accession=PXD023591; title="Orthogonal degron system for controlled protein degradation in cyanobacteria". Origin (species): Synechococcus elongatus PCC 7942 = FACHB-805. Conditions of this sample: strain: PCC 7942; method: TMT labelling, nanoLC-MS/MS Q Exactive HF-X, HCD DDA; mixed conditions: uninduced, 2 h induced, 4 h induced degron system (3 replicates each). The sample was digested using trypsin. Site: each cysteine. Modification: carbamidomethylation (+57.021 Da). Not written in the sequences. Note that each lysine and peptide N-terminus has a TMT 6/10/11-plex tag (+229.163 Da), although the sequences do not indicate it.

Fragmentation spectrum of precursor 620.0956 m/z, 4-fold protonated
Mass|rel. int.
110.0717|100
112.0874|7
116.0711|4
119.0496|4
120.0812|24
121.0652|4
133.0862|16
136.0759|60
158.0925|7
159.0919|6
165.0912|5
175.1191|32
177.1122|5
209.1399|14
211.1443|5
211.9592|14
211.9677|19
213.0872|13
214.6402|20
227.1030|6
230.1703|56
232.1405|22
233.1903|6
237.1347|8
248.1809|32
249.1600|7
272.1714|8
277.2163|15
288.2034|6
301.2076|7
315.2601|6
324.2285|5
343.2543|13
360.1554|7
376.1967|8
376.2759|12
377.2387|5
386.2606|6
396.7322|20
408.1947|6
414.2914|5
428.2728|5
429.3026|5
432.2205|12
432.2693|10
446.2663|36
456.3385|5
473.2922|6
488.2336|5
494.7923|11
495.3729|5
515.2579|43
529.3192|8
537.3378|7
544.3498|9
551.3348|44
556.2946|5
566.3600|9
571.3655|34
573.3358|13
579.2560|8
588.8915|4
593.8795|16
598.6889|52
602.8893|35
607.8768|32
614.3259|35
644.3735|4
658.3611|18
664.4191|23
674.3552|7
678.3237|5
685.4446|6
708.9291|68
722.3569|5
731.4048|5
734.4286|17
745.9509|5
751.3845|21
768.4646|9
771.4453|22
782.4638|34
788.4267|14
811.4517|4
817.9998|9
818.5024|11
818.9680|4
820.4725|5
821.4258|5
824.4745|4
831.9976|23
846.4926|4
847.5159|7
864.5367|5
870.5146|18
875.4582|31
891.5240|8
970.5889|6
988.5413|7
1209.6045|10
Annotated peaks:
ion	m/z
y1 +R	175.1191
y2 +G	232.1405
y4 +AE	432.2205
y5 +M[+15.9949]	579.2560
y6 +V	678.3237
y7++ +H	408.1947
b1 +L	343.2543
b2 +L	456.3385
b3 +D	571.3655
b4 +Y	734.4286
b5 +I	847.5159
b6++ +K	602.8893
b8++ +PD	708.9291
b9++ +F	782.4638
b10++ +V	831.9976
y1-NH3	158.0925
y5-CH4SO	515.2579
y6-CH4SO	614.3259
y7-CH4SO	751.3845
y7-CH4SO++	376.1967
y11-CH4SO	1209.6045
b6-H2O++	593.8795
b11-H2O++	891.5240
a1	315.2601
int(PDF)	360.1554
imm H	110.0717
imm R-NH3	112.0874
imm F	120.0812
imm Y	136.0759
whole tag	230.1703
Leading candidate: LLDYIKPDFVHVM[+15.9949]AEGR
Match probability: 99%
Chemical formula: C108[13C]8H183N25[15N]2O30S
Calculated mass: 2476.3554 Da
Mass error: -0.8 ppm
Share of listed intensity explained: 48%
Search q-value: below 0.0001
Species: Synechococcus elongatus
Observed mass: 2476.353 Da
Order not shown by the fragments: P7-D8, A14-E15
Another precursor seems to contribute: AIDELVVVVM[+15.9949]DRPR [z=3] - y2 272.1714, b2 414.2914, y3 428.2728, b3 529.3192, b4 658.3611, b5 771.4453, b6 870.5146